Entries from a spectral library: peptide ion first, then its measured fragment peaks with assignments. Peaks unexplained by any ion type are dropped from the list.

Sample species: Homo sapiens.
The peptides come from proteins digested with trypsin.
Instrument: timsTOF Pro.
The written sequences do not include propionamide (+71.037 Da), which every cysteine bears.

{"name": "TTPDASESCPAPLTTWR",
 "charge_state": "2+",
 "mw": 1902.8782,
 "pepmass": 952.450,
 "peaks": [[361.196, 36, "y2+"], [462.249, 61, "y3+"], [563.294, 61, "y4+"], [587.228, 84, "PDASES internal"], [684.285, 50, "b7-H2O+"], [745.368, 38, "y13++"], [771.326, 87, "b8-H2O+"], [773.425, 280, "y6+"], [789.326, 154, "b8+"], [842.406, 85, "y15-H2O++"], [844.460, 94, "y7+"], [941.514, 599, "y8+"], [943.449, 57, "precursor-H2O++"], [945.359, 91, "b9-H2O+"], [963.371, 157, "b9+"], [1115.580, 41, "y9+"], [1116.579, 55, "y9+ isotope"], [1131.464, 155, "b11+"], [1202.600, 103, "y10+"], [1203.611, 113, "y10+ isotope"], [1331.653, 34, "y11+"], [1701.788, 999, "y15+"]]}
Certainty: 99%

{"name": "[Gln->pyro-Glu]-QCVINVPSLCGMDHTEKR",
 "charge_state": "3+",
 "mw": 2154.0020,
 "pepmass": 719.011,
 "peaks": [[286.084, 67, "b2+"], [327.202, 17, "VIN internal"], [385.155, 166, "b3+"], [498.237, 79, "b4+"], [574.256, 47, "y9++"], [612.282, 55, "b5+"], [665.306, 17, "y11-H2O++"], [670.365, 70, "y5+"], [674.313, 25, "y11++"], [674.819, 25, "y11++ isotope"], [694.312, 18, "b6-NH3+"], [711.348, 301, "b6+"], [713.829, 21, "y12-H2O++"], [973.452, 37, "y8+"], [1147.494, 38, "y9+"], [1444.664, 999, "y12+"], [1543.731, 214, "y13+"], [1640.729, 39, "y14-NH3+"], [1657.780, 428, "y14+"], [1770.862, 195, "y15+"]]}
Certainty: 99%

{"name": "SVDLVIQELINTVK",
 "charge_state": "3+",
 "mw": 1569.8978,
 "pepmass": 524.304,
 "peaks": [[328.187, 160, "VDL internal"], [329.184, 326, "INT internal"], [347.227, 175, "y3+"], [415.221, 552, "b4+"], [444.246, 151, "y4-NH3+"], [461.277, 229, "y4+"], [496.275, 258, "b5-H2O+"], [514.286, 258, "b5+"], [574.354, 999, "y5+"], [687.435, 216, "y6+"], [816.497, 229, "y7+"], [927.524, 698, "y8-NH3+"]]}
Certainty: 99%

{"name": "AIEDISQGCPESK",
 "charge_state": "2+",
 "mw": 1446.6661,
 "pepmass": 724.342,
 "peaks": [[245.077, 59, "ED internal"], [314.172, 39, "b3+"], [410.194, 31, "y7++"], [429.199, 456, "b4+"], [460.240, 477, "y4+"], [514.286, 292, "a5+"], [542.282, 120, "b5+"], [611.306, 31, "b6-H2O+"], [623.268, 37, "y11-H2O++"], [629.309, 170, "b6+"], [632.280, 59, "y11++"], [634.289, 178, "y5+"], [691.308, 636, "y6+"], [757.370, 40, "b7+"], [801.364, 59, "y7-H2O+"], [802.338, 29, "y7-NH3+"], [814.387, 111, "b8+"], [819.362, 297, "y7+"], [889.370, 45, "y8-NH3+"], [906.395, 999, "y8+"], [988.439, 105, "b9+"], [1019.485, 89, "y9+"], [1134.506, 429, "y10+"], [1245.532, 158, "y11-H2O+"], [1263.554, 259, "y11+"], [1301.560, 32, "b12+"], [1447.672, 280, "precursor+"]]}
Certainty: 99%

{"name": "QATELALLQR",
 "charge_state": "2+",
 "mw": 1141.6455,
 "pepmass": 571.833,
 "peaks": [[283.142, 31, "b3-H2O+"], [286.151, 44, "y2-NH3+"], [344.181, 30, "TEL internal"], [413.169, 146, "b4-NH3+"], [416.263, 248, "y3+"], [430.199, 64, "b4+"], [463.273, 37, "y8-H2O++"], [525.272, 62, "b5-H2O+"], [526.252, 77, "b5-NH3+"], [529.346, 440, "y4+"], [596.305, 123, "b6-H2O+"], [597.286, 45, "b6-NH3+"], [600.384, 999, "y5+"], [713.464, 720, "y6+"], [824.498, 133, "y7-H2O+"], [842.508, 328, "y7+"], [926.526, 33, "y8-NH3+"], [943.558, 742, "y8+"]]}
Certainty: 99%